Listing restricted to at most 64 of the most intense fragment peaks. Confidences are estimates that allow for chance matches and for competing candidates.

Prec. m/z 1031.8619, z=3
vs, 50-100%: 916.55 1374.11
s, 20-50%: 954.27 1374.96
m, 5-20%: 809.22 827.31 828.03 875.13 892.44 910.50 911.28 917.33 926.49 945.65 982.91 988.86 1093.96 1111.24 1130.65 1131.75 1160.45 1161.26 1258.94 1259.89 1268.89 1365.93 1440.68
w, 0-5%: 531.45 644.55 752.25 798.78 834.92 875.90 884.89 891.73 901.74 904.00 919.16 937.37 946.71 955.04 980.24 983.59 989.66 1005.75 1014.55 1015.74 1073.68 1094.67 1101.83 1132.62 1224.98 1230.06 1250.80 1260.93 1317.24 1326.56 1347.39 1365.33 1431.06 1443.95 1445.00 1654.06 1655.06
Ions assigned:
644.55 y6
945.65 y9 +ATE
1073.68 y10 +Q
1130.65 y11 +G
1443.95 y15
1654.06 y17 +PL
827.31 y17++
891.73 y18++ +Q
988.86 y19++ +H[Carbamidomethyl]
1374.11 y26++
916.55 y26+++
954.27 y27+++ +L
1440.68 b12
946.71 y9 M+1
1131.75 y11 M+1
1655.06 y17 M+1
Candidate: YALPNSEVMIH[Carbamidomethyl]QPLGGAQGQATEIEIAAK
Estimated confidence: favoured, 65%
Close rivals: another sequence or form, outside chance, 35%

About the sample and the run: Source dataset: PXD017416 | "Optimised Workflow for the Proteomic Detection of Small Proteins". Sample: Bacillus subtilis subsp. subtilis str. 168. Peptides were produced with trypsin as the protease. The method of fragmentation was CID. MS2 resolution: low (0.5 m/z tolerance).